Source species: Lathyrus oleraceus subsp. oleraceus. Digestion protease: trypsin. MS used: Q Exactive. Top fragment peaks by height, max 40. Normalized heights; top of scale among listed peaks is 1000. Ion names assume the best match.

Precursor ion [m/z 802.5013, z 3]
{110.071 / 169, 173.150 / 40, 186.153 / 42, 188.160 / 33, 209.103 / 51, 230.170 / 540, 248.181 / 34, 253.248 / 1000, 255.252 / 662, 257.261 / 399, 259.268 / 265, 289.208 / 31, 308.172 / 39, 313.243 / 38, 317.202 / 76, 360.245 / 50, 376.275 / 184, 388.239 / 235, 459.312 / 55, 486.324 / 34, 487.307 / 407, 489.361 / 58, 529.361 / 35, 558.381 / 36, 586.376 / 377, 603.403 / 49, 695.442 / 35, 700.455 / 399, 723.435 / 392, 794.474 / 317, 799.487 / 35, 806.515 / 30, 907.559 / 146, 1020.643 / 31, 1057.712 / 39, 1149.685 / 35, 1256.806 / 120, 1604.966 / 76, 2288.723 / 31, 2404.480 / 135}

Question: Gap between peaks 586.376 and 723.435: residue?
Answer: The gap amounts to 137.059; the matching residue is histidine (H) at residue mass 137.059.

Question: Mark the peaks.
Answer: {"110.071": "immonium H", "209.103": "int. HA", "230.170": "intact tag", "289.208": "a1", "308.172": "int. VHA", "317.202": "b1", "360.245": "a2", "376.275": "y1", "388.239": "b2", "459.312": "a3", "486.324": "int. QK[+229.1629]", "487.307": "b3", "489.361": "y2", "529.361": "y5++", "558.381": "a4", "586.376": "b4", "603.403": "y3", "695.442": "a5", "700.455": "y4", "723.435": "b5", "794.474": "b6", "806.515": "y10++", "907.559": "b7", "1020.643": "b8", "1057.712": "y5", "1149.685": "b9", "1256.806": "y7"}

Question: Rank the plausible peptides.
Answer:
* [+229.1629]-SAVVHALLEAQK[+229.1629]PNIK[+229.1629]	secure

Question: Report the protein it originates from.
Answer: Glycosyltransferase (KIW84_020490, A0A9D4Y6H8, Pisum sativum), residues 80 to 95.

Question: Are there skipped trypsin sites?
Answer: Zero.

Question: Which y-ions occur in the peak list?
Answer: y1, y2, y3, y4, y5, y7 and y10.

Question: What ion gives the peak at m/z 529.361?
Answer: The peak at m/z 529.361 comes from y5++, that is, the last 5 residues (KPNIK), charge 2+.